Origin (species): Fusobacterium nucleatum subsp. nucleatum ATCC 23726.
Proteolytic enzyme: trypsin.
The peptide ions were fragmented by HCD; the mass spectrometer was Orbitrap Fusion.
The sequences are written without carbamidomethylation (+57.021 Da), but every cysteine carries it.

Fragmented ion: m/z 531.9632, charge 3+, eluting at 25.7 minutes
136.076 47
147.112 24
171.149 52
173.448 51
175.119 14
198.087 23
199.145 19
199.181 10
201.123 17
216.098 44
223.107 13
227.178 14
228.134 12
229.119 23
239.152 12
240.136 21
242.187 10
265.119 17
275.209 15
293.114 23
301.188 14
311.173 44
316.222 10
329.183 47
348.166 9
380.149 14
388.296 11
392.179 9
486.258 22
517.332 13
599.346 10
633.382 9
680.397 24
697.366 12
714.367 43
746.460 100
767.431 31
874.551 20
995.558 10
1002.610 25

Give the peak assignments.
m/z 147.112: y1+
m/z 275.209: y2+
m/z 388.296: y3+
m/z 517.332: y4+
m/z 680.397: y5+
m/z 767.431: y6+
m/z 995.558: y8+
m/z 486.258: b4+
m/z 599.346: b5+
m/z 714.367: b6+
m/z 240.136: b2-H2O+
m/z 380.149: int SYE
m/z 136.076: Y immonium

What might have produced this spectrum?
KEEVLDLSYEIKK
Estimated confidence: 99%
Not ruled out: n/a